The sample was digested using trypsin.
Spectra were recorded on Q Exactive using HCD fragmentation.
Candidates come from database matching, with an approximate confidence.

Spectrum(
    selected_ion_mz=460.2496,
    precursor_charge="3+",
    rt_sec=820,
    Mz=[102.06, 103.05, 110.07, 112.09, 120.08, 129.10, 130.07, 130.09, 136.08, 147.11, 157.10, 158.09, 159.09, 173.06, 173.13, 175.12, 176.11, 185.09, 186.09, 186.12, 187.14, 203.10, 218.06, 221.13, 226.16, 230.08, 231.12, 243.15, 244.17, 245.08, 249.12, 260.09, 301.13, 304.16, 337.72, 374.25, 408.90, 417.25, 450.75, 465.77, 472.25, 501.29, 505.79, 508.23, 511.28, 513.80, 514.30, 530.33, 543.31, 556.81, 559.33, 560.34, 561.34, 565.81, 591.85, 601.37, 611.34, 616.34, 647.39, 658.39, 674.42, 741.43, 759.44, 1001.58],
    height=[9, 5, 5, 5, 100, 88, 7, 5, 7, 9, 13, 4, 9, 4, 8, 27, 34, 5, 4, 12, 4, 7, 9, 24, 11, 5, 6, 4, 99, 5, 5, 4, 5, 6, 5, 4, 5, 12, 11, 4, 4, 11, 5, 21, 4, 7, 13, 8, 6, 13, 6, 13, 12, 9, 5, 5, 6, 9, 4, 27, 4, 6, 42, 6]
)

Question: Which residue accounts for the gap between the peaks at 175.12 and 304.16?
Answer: The separation is 129.04, consistent with glutamate (E) at residue mass 129.04.

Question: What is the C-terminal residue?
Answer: Arginine, symbol R.

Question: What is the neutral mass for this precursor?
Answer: Subtract 1.00728 from the m/z and multiply the result by 3: 1377.727 Da.

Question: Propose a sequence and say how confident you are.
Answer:
  FTEGGKTGAIIER [firm]

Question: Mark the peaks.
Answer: 175.12 -> y1; 304.16 -> y2; 417.25 -> y3; 530.33 -> y4; 601.37 -> y5; 658.39 -> y6; 759.44 -> y7; 1001.58 -> y10; 501.29 -> y10++; 565.81 -> y11++; 616.34 -> y12++; 249.12 -> b2; 158.09 -> y1-NH3; 741.43 -> y7-H2O; 556.81 -> y11-H2O++; 221.13 -> a2; 243.15 -> int GGK; 102.06 -> immonium E; 112.09 -> immonium R-NH3; 120.08 -> immonium F